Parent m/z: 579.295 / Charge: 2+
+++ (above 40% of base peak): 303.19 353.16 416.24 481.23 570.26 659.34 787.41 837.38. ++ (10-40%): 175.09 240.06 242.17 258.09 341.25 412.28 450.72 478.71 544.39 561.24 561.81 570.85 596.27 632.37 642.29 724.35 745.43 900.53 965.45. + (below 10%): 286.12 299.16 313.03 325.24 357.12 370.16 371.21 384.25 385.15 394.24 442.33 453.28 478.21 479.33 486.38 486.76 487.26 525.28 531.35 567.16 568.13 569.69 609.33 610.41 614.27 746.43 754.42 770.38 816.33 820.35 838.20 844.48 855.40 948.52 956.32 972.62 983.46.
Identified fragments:
175.09 y1
303.19 y2
416.24 y3
544.39 y4
659.34 y5
787.41 y6
394.24 y6++
900.53 y7
450.72 y7++
258.09 b2
371.21 b3
614.27 b5
855.40 b7
983.46 b8
286.12 y2-NH3
642.29 y5-NH3
770.38 y6-NH3
240.06 b2-H2O
353.16 b3-H2O
481.23 b4-H2O
596.27 b5-H2O
724.35 b6-H2O
837.38 b7-H2O
965.45 b8-H2O
570.26 prec-H2O++
838.20 b7-H2O iso1
Interpretation: EQLQDQLQR (99%)
Mods: none
Bonds covered: 7 of 8
Source protein: Uncharacterized protein (AB1Y20_007492, A0AB34IVK8)
Protein positions: 199-207
Observed mass: 1156.575 Da

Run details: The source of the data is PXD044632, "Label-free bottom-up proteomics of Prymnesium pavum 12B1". Taxon: Prymnesium parvum. Lyophilized cells lysed in urea/SDS buffer, sonicated, reduced (DTT), alkylated (IAA), trypsin digested; nanoLC C18 (150 mm) 183-min gradient, Orbitrap Fusion positive mode, data-dependent HCD with ion-trap MS2. The sample: strain: 12B1; material: lyophilized cell pellet; extract: tryptic peptides (urea/SDS lysate). Proteolysis was carried out with trypsin. Spectra were recorded on Orbitrap Fusion using CID fragmentation. The fragment scans are low resolution (about ±0.5 m/z).